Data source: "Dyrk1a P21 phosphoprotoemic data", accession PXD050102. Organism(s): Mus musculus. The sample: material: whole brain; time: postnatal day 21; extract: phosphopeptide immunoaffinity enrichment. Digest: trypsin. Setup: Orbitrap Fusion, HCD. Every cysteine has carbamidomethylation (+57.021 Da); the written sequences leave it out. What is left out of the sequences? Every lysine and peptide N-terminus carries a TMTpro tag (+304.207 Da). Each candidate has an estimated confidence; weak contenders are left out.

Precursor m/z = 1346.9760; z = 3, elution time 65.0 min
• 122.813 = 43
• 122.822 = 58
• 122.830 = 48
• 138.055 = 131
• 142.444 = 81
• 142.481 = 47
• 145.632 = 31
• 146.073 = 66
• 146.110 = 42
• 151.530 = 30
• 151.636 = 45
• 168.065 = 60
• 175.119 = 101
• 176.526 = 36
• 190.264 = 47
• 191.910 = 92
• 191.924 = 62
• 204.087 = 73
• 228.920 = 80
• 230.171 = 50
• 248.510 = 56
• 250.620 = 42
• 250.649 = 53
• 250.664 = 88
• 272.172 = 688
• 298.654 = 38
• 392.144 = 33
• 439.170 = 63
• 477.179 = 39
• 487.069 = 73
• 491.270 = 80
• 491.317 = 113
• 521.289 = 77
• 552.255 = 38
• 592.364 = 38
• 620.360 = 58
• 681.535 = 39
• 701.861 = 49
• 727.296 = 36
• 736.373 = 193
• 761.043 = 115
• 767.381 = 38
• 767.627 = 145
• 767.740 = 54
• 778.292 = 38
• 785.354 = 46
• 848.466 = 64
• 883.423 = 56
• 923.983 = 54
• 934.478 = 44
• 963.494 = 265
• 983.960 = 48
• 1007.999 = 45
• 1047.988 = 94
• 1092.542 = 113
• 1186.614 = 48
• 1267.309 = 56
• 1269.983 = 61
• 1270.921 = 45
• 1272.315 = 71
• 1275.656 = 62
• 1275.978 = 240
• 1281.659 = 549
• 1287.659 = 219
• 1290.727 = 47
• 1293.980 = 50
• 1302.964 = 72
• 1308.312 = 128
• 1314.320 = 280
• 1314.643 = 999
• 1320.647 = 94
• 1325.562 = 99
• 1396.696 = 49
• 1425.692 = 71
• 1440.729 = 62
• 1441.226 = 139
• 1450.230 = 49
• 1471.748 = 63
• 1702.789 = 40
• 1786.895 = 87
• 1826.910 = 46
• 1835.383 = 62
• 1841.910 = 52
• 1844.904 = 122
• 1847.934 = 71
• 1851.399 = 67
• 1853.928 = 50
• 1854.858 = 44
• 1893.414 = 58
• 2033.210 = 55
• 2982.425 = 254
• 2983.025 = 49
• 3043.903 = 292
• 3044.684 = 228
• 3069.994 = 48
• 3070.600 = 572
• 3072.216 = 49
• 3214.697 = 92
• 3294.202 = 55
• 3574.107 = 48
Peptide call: SEVVEDEGPRS[Phospho]PVAEEPGGSGSNSSETKLS[Phospho]PR, probability 0.98
Modified residues: phosphorylation on S11 and phosphorylation on S30
Monoisotopic mass: 4037.8753 Da
Measured neutral mass: 4037.906 Da
Residues whose order the peaks leave open: S1-E2, V4-E5, G8-R10, P12-V13, A14-E16, P17-K28
Fragment matches: y1+ at 175.12 | y2+ at 272.17 | y3+ at 439.17 | y4+ at 552.26 | b2+ at 521.29 | b3+ at 620.36 | b5+ at 848.47 | b6+ at 963.49 | b7+ at 1092.54 | b10++ at 701.86 | b11++ at 785.35 | b13++ at 883.42 | b16++ at 1047.99 | y9-H3PO4+ at 1290.73 | y16-H3PO4++ at 923.98 | y21-H3PO4++ at 1186.61 | y24-H3PO4++ at 1396.70 | b11-H3PO4+ at 1471.75 | b11-H3PO4++ at 736.37 | b15-H3PO4++ at 934.48 | b30-H3PO4++ at 1835.38 | a3+ at 592.36 | parent-H3PO4+++ at 1314.32